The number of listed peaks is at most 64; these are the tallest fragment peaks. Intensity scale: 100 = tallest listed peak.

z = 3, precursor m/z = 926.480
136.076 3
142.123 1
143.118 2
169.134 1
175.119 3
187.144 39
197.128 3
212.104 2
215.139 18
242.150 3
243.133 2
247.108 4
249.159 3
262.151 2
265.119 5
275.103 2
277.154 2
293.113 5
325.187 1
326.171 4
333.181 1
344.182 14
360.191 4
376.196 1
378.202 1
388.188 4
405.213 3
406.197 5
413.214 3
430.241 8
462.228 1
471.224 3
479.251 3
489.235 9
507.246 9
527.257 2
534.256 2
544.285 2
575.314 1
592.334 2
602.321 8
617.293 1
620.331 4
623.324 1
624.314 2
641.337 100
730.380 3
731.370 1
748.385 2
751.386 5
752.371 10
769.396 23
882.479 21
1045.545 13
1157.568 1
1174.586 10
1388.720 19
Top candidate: [Acetyl]-VTSRAVMEIMTKTIEYLQPNPASR
How sure: probable
Close rivals: -
Mods: acetylation on the N-terminus
Chemical formula: C120H201N33O38S2
Calculated monoisotopic mass: 2776.4252 Da
Bonds covered: 11 of 23
Protein: Endophilin-A1 (SH3GL2, Q99962)
Protein positions: 42-65
Taxon: Homo sapiens
Fragment matches:
136.076 3 Imm-Y
142.123 1 unassigned
143.118 2 unassigned
169.134 1 unassigned
175.119 3 y1
187.144 39 unassigned
197.128 3 unassigned
212.104 2 int(PN)
215.139 18 a2
242.150 3 int(LQ)
243.133 2 b2
247.108 4 unassigned
249.159 3 int(YL-CO)
262.151 2 y2
265.119 5 int(EY-CO)
275.103 2 int(EY-H2O)
277.154 2 int(YL)
293.113 5 int(EY)
325.187 1 unassigned
326.171 4 int(TIE-H2O)
333.181 1 unassigned
344.182 14 int(TIE)
360.191 4 unassigned
376.196 1 y7-H2O²⁺
378.202 1 unassigned
388.188 4 int(IEY-H2O)
405.213 3 int(YLQ)
406.197 5 int(IEY)
413.214 3 y4-NH3
430.241 8 y4
462.228 1 unassigned
471.224 3 unassigned
479.251 3 unassigned
489.235 9 unassigned
507.246 9 int(TIEY)
527.257 2 y5-NH3
534.256 2 int(EYLQ)
544.285 2 y5
575.314 1 unassigned
592.334 2 unassigned
602.321 8 unassigned
617.293 1 unassigned
620.331 4 unassigned
623.324 1 y6-H2O
624.314 2 y6-NH3
641.337 100 y6
730.380 3 unassigned
731.370 1 unassigned
748.385 2 unassigned
751.386 5 y7-H2O
752.371 10 y7-NH3
769.396 23 y7
882.479 21 y8
1045.545 13 y9
1157.568 1 y10-NH3
1174.586 10 y10
1388.720 19 y12

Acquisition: The sample was taken from Homo sapiens. Peptide fragmentation: HCD.